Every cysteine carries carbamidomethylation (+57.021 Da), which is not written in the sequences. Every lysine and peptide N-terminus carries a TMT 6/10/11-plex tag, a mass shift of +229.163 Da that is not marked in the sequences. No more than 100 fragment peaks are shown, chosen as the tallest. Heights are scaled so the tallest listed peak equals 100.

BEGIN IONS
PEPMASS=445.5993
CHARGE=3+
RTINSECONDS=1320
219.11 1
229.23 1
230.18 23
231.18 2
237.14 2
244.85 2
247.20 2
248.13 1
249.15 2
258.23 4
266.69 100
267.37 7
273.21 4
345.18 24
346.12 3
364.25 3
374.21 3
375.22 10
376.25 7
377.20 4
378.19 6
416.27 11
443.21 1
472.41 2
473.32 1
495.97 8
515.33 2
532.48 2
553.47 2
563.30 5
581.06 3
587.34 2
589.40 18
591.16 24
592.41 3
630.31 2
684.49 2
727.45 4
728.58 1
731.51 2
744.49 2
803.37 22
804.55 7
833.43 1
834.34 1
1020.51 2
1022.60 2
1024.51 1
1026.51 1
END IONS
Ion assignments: 266.69 is y2^2, 591.16 is b3, 345.18 is b1, 803.37 is b5, 416.27 is a2, 495.97 is y6^2, 804.55 is b5 isotope, 563.30 is a3, 727.45 is y4-NH3, 581.06 is b6^2, 744.49 is y4, 515.33 is y2-NH3, 532.48 is y2, 728.58 is y4-NH3 isotope
Top hit: DVFPDKR [very likely]
Modified residues: only the fixed ones
Chemical formula: C55[13C]8H101N13[15N]2O16
Precursor mass error: +0.1 ppm
Protein match: Sucrase-isomaltase, intestinal (Mgam, A0A571BF69)
Position in protein: 574-580
Measured neutral mass: 1333.776 Da

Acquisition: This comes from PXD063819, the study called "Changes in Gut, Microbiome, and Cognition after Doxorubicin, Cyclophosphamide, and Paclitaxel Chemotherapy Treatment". Source species: Mus musculus. The digestion used trypsin. Instrument = Orbitrap Eclipse. Expect fragment mass errors of up to 0.5 m/z.